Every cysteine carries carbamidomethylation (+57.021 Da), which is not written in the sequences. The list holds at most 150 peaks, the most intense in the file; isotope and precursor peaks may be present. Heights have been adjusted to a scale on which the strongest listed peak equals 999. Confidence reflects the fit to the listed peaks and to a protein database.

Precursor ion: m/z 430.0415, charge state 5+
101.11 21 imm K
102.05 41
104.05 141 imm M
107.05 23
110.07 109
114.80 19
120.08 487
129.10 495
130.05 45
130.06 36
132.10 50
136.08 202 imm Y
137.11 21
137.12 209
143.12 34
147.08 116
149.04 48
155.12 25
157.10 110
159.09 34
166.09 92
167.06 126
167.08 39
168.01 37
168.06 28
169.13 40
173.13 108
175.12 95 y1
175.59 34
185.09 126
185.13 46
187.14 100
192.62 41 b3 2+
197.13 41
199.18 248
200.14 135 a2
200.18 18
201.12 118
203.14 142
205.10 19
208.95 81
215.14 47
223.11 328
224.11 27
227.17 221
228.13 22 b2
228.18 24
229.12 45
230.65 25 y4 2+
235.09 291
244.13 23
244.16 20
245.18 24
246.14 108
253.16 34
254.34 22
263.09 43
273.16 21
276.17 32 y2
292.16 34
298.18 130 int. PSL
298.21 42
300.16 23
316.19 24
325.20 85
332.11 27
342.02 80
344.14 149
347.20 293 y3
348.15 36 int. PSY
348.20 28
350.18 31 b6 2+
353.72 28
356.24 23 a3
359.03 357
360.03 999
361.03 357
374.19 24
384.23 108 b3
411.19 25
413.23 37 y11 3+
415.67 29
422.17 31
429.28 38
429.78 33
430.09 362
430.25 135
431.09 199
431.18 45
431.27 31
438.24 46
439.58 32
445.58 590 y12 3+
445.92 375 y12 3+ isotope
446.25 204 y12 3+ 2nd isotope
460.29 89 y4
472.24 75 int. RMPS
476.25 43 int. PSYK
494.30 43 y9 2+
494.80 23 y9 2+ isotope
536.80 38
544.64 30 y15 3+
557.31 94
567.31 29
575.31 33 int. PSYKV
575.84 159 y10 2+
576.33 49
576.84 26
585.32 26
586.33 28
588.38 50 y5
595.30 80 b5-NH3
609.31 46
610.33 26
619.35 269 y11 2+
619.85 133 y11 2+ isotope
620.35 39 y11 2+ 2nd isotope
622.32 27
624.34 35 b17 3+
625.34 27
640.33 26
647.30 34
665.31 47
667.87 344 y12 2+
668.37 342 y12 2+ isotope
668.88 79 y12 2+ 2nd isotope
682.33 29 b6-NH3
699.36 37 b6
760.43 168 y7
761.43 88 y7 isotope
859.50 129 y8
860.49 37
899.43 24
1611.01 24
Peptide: NIRMPSLPSYKVGDKIATR
Confidence: high
Elemental formula: C94H160N28O27S | Calculated mass: 2145.1728 Da | Intensity explained: 36% | Protein match: Transketolase (TKT, P29401) | Species: Homo sapiens | Neutral mass: 2145.171 Da

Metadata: Derived from Homo sapiens. Conditions of this sample: material: cell lysate; method: SILAC, Q Exactive; silac pair: MCF-10A vs MCF-7. The fragmentation method was HCD.